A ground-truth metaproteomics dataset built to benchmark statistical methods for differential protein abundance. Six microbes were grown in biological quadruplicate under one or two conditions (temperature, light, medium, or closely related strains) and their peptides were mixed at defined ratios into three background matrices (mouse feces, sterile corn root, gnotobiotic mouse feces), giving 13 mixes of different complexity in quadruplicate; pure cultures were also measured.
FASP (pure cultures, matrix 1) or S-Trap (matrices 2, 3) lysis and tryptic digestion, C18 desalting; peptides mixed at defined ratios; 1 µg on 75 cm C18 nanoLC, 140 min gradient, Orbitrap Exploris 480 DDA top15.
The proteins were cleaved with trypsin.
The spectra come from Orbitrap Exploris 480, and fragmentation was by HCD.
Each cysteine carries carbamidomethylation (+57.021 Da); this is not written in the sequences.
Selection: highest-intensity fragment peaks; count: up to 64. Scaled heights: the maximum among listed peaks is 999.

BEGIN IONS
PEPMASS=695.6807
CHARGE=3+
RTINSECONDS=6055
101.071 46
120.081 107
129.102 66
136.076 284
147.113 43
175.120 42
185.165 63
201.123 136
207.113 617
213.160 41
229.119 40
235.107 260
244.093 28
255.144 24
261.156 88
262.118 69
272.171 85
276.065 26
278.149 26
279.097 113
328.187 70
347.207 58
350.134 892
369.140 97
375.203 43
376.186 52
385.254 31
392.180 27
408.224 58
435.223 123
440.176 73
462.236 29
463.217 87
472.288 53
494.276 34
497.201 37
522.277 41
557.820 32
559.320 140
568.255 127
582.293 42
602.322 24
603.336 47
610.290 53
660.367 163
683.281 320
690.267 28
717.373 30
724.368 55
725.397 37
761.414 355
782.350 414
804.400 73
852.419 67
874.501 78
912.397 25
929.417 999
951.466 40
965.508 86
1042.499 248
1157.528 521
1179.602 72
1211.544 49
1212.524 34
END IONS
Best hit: FGGLFSSSGQDQITTSSIPR
ID confidence: 0.99
Next best: none close
Mods: none | Calculated monoisotopic mass: 2084.0174 Da | Bonds covered: 11 of 19 | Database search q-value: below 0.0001
Annotated peaks: 101.071 immonium Q | 120.081 immonium F | 175.120 y1 | 255.144 y2-NH3 | 262.118 b3 | 272.171 y2 | 347.207 a4 | 375.203 b4 | 385.254 y3 | 472.288 y4 | 494.276 a5 | 522.277 b5 | 559.320 y5 | 660.367 y6 | 761.414 y7 | 874.501 y8 | 1211.544 b12
Apparently also in the isolation window: AYDIFVDCFNK [z=2] - 147.113 y1 | 235.107 b2 | 261.156 y2 | 350.134 b3 | 408.224 y3 | 463.217 b4 | 568.255 y4 | 610.290 b5 | 683.281 y5 | 782.350 y6 | 929.417 y7 | 1042.499 y8 | 1157.528 y9